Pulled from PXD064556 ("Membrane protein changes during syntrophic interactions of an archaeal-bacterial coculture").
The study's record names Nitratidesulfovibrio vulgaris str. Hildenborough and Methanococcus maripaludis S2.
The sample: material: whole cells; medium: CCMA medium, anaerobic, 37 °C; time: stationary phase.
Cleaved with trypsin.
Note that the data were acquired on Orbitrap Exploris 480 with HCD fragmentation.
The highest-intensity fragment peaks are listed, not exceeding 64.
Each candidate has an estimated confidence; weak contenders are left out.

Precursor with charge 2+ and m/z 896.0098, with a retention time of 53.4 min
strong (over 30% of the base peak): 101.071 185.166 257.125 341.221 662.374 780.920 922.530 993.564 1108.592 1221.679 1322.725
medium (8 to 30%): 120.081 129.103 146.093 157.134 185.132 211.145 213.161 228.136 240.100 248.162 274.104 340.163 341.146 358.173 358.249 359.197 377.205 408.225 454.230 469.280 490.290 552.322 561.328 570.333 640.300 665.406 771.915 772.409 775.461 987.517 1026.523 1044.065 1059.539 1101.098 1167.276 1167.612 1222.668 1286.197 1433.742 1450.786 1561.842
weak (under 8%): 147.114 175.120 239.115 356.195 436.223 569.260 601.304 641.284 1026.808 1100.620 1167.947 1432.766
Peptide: LVQQTIDAFITAIETK
Match confidence: very strong
Lower-ranked matches: none
Mods: none
Calculated monoisotopic mass: 1789.9826 Da
Share of listed intensity explained: 71%
Cleavages seen: 14 of 15
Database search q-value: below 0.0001
Protein: HD domain/sensory box protein (DVU_1020, Q72DA9)
Residues: 505-520
What each peak is: 101.071 is immonium Q, 120.081 is immonium F, 129.103 is y1-H2O, 147.114 is y1, 185.166 is a2, 213.161 is b2, 228.136 is int VQ, 248.162 is y2, 257.125 is int QQ, 340.163 is int QQT-H2O, 341.221 is b3, 356.195 is int VQQ, 358.173 is int QQT, 359.197 is y3-H2O, 377.205 is y3, 469.280 is b4, 490.290 is y4, 552.322 is b5-H2O, 561.328 is y5, 570.333 is b5, 662.374 is y6, 665.406 is b6-H2O, 775.461 is y7, 780.920 is y14-H2O^2, 922.530 is y8, 993.564 is y9, 1108.592 is y10, 1221.679 is y11, 1322.725 is y12, 1432.766 is y13-H2O, 1450.786 is y13